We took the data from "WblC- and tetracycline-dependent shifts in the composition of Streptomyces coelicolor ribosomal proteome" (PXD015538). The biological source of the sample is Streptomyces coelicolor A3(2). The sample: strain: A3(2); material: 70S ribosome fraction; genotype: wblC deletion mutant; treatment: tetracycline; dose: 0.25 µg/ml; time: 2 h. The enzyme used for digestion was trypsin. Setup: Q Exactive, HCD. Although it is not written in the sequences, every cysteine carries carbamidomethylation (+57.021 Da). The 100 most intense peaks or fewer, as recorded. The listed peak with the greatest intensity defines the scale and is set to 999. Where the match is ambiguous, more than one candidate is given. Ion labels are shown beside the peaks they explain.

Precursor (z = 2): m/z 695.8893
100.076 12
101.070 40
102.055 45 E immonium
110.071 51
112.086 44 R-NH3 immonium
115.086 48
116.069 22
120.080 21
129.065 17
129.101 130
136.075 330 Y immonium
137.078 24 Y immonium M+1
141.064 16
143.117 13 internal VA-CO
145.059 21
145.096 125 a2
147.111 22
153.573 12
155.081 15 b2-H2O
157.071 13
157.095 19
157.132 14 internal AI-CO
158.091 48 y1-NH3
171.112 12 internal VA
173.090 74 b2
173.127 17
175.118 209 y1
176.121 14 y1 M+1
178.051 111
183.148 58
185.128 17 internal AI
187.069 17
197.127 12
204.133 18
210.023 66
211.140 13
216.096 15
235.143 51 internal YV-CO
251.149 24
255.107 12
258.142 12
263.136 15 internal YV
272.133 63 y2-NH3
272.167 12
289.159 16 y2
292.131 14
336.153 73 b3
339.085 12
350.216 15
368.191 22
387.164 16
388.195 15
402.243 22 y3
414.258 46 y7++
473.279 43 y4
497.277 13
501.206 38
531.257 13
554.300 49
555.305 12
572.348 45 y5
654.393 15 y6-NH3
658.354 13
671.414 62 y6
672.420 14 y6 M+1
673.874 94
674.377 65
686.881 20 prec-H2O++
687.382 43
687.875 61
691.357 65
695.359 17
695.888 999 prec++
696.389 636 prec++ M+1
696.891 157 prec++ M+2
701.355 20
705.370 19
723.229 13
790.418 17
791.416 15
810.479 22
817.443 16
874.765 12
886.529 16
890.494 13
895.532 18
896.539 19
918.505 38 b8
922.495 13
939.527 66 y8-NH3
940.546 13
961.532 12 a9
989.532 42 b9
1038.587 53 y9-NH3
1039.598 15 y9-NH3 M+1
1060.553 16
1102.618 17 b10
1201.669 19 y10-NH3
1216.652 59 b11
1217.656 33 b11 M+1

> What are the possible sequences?
TAYVERVVAINR, probability 0.99

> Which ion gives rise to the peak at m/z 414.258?
The m/z 414.258 peak is y7++, meaning the last 7 residues (RVVAINR), charge 2+.